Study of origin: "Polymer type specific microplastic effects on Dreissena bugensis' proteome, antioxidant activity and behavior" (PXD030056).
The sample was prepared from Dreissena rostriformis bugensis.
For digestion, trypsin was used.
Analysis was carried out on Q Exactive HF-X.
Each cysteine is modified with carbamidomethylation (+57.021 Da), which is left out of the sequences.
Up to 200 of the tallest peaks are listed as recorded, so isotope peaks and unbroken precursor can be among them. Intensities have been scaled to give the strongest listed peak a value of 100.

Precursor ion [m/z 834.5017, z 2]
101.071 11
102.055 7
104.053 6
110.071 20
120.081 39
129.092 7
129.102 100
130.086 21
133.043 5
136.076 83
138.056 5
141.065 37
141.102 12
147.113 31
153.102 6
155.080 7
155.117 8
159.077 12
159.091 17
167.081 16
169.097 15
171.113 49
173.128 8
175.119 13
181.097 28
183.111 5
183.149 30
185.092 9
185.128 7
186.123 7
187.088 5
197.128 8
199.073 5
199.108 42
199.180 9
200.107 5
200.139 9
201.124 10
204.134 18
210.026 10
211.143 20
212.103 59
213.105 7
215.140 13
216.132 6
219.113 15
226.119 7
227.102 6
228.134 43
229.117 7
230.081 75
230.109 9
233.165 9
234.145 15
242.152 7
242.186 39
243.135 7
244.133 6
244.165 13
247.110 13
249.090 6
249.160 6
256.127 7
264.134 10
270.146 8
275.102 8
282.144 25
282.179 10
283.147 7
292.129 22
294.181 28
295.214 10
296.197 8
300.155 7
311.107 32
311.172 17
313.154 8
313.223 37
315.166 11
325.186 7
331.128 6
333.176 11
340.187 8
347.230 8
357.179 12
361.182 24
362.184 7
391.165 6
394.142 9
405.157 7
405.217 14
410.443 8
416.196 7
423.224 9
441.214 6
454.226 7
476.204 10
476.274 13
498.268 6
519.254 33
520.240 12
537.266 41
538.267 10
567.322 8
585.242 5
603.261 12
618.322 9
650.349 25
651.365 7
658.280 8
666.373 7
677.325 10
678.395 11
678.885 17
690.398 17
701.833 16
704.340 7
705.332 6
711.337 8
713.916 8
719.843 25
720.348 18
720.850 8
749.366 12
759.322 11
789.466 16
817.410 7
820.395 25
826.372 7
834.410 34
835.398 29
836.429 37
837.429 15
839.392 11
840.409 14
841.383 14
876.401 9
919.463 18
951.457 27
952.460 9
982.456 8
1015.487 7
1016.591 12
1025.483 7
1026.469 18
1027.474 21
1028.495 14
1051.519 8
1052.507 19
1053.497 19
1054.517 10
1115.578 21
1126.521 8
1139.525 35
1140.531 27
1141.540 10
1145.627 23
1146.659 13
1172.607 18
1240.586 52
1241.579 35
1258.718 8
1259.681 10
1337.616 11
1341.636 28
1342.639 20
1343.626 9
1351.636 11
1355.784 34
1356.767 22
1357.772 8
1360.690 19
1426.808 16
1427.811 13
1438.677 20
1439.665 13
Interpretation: LKAPIENIVTIELSK, 90%
PTMs: none | Elemental formula: C76H134N18O23 | Bonds covered: 11 of 14 | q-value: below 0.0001
Peak annotations:
- 102.055: imm(E)
- 129.102: y1-H2O
- 130.086: y1-NH3
- 147.113: y1
- 216.132: y2-H2O
- 234.145: y2
- 242.186: b2
- 295.214: b3-H2O
- 296.197: b3-NH3
- 313.223: b3
- 347.230: y3
- 476.274: y4
- 678.395: y12++
- 690.398: y6
- 713.916: y13++
- 789.466: y7
- 1016.591: y9
- 1145.627: y10
- 1258.718: y11
- 1355.784: y12
- 1426.808: y13
- 1427.811: y13 isotope